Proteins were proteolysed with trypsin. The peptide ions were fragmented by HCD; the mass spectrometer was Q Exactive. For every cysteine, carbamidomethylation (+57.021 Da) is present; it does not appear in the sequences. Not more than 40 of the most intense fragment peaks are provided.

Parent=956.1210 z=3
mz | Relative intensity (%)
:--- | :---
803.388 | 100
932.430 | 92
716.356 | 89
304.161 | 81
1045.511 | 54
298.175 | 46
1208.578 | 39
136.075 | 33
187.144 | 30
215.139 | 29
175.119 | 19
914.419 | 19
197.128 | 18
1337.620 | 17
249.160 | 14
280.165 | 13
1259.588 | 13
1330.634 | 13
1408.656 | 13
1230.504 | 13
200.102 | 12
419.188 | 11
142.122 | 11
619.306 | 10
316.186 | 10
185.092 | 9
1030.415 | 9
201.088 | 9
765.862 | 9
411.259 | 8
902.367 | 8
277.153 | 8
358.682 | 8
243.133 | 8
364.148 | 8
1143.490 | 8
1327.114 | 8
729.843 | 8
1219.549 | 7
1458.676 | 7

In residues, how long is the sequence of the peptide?
The peptide is 26 residues long.

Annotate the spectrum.
y1 175.119, y2 304.161, y3 419.188, y5 619.306, y6 716.356, y6 2+ 358.682, y7 803.388, y8 932.430, y9 1045.511, y10 1208.578, y11 1337.620, y12 1408.656, y22 2+ 1219.549, b2 215.139, b3 316.186, b12 1259.588, b13 1330.634, b14 1458.676, b14 2+ 729.843, y8-H2O 914.419, b2-H2O 197.128, b3-H2O 298.175, b4-H2O 411.259, a2 187.144, int SP 185.092, int AQ 200.102, int AE 201.088, int LE 243.133, int YL-CO 249.160, int YL 277.153, int AEY 364.148, imm Y 136.075

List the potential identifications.
1. ITTLSDSGEHFAAQAEYLESPSIDER: confident, 99%

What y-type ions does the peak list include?
y1, y2, y3, y5, y6, y7, y8, y9, y10, y11, y12 and y22.

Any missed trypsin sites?
No missed cleavages.